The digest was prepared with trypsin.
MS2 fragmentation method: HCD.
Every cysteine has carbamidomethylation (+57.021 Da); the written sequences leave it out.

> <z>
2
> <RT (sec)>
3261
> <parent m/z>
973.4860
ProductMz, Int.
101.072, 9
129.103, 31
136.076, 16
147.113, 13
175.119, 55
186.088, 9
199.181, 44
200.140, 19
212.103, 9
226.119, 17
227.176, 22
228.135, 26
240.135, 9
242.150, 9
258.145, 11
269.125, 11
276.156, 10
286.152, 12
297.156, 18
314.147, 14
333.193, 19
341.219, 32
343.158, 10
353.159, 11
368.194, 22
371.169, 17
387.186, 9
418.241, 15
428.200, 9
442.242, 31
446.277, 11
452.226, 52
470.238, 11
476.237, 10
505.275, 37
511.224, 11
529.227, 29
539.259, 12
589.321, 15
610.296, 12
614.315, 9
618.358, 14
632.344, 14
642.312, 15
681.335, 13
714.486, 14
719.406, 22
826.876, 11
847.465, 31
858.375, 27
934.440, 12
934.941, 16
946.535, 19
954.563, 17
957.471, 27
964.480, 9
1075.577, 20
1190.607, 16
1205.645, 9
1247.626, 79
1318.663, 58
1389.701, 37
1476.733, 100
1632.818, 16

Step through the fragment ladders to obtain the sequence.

The precursor appears at m/z 973.4860 with charge 2+; its neutral mass is 1944.957 Da.

y ladder (C-terminus first), start = water + proton (19.018):
y1 175.119: +156.101 = R
y? 418.241: +243.122 = possibly D + K, or R + S (order not shown)
y? 505.275: +87.034 = S
y? 618.358: +113.083 = L/I
y? 719.406: +101.048 = T
y? 847.465: +128.059 = Q
y? 946.535: +99.070 = V
y? 1075.577: +129.042 = E
y? 1190.607: +115.030 = D
y? 1247.626: +57.019 = G
y? 1318.663: +71.037 = A
y? 1389.701: +71.038 = A
y? 1476.733: +87.032 = S
y? 1632.818: +156.085 = possibly R, or G + V (order not shown)
Interval from the last y ion to the full peptide (MH+): 313.15 = a stretch of undetermined residues

b series, N-terminal end first, starting from the mass of a proton (1.007):
b? 186.088: +185.081 = possibly A + N, or G + Q (order not shown)
b? 314.147: +128.059 = possibly Q, or A + G (order not shown)
b? 371.169: +57.022 = G
b? 470.238: +99.069 = V

So far the sequence reads (185.081 Da)(128.059 Da)GVSAAGDEVQTLS(243.122 Da)R, with masses in place of the unread parts. L stands for leucine or isoleucine, which have the same mass.

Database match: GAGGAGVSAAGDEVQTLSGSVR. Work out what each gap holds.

GAG weighs 185.080, for the gap of 185.081.
GA weighs 128.059, for the gap of 128.059.
GSV weighs 243.122, for the gap of 243.122.
The peptide's calculated mass is 1944.950 Da.

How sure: 99%
Ions assigned: a2 = 101.07; y1 = 175.12; b3 = 186.09; int. VQ-CO = 200.14; int. VQ = 228.14; int. VSA-H2O = 240.14; int. VSA = 258.15; a5 = 286.15; b5 = 314.15; b6-H2O = 353.16; b6 = 371.17; y4 = 418.24; a7 = 442.24; b7-H2O = 452.23; b7 = 470.24; y5 = 505.28; b8-H2O = 539.26; b9-H2O = 610.30; y6 = 618.36; b10-H2O = 681.34; y7 = 719.41; y8 = 847.47; y9 = 946.54; precursor-H2O++ = 964.48; y10 = 1075.58; y11 = 1190.61; y12 = 1247.63; y13 = 1318.66; y14 = 1389.70; y15 = 1476.73; y17 = 1632.82